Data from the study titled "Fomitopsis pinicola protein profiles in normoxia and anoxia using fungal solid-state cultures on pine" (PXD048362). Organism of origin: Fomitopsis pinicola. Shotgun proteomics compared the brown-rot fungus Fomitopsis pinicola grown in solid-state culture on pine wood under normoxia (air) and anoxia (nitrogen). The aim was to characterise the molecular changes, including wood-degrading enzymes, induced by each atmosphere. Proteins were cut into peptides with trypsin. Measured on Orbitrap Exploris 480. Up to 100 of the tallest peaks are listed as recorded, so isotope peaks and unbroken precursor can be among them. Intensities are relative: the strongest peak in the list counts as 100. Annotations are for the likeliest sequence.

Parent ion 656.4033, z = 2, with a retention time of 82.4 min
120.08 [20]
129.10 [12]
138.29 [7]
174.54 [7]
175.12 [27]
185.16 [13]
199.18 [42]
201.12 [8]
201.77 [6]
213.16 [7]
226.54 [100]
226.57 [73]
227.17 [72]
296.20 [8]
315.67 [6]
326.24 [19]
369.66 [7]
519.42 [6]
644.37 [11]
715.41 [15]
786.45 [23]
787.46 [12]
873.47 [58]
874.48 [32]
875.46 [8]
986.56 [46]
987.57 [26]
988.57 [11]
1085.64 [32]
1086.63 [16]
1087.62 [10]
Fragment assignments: 175.12 y1 +R | 644.37 y5 | 715.41 y6 +A | 786.45 y7 +A | 873.47 y8 +S | 986.56 y9 +L | 1085.64 y10 +V | 227.17 b2 +LL | 326.24 b3 +V | 199.18 a2 | 185.16 LV-CO internal | 201.12 LS internal | 213.16 LV internal | 787.46 y7 isotope | 874.48 y8 isotope | 987.57 y9 isotope | 988.57 y9 2nd isotope
Hits: {"LLVLSAALQIDR": "99%"}
Modified residues: none
Molecular formula: C59H106N16O17
Theoretical neutral mass: 1310.7922 Da
Precursor mass error: -0.1 ppm
Share of listed intensity explained: 61%
Cleavages seen: 7 of 11
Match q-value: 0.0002
Precursor neutral mass: 1310.792 Da